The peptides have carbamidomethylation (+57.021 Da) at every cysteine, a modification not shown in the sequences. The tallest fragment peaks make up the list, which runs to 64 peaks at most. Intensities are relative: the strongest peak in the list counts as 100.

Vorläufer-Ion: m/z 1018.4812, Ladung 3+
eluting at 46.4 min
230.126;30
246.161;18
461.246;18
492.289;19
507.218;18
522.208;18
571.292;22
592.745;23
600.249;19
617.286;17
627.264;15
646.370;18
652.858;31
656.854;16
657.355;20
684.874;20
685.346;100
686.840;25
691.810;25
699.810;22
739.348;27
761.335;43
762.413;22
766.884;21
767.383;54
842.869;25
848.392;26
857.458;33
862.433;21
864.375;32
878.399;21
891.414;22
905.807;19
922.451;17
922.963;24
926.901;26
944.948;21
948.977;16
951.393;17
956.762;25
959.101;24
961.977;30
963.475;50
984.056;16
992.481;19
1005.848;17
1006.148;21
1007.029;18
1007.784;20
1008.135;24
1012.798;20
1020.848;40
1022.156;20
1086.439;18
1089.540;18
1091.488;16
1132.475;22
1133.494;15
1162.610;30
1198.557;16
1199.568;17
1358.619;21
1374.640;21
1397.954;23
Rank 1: TVVQNDLSVDLNAYYNIYNDFMNTAR [uncertain]
Peak labels: y4 at 461.246, y6 at 739.348, y12²⁺ at 761.335, y13²⁺ at 842.869, y14²⁺ at 878.399, y15-NH3²⁺ at 926.901, y8-NH3 at 951.393, prec-NH3³⁺ at 1012.798, y19-H2O²⁺ at 1133.494, y11 at 1358.619

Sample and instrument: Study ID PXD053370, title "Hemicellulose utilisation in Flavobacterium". Material from Flavobacterium sp. F52 was analysed. The sample: strain: DSM2064 (UW101); material: whole cells; medium: minimal A medium with xyloglucan. Enzyme used for proteolysis: trypsin. The peptides were measured on Orbitrap Fusion.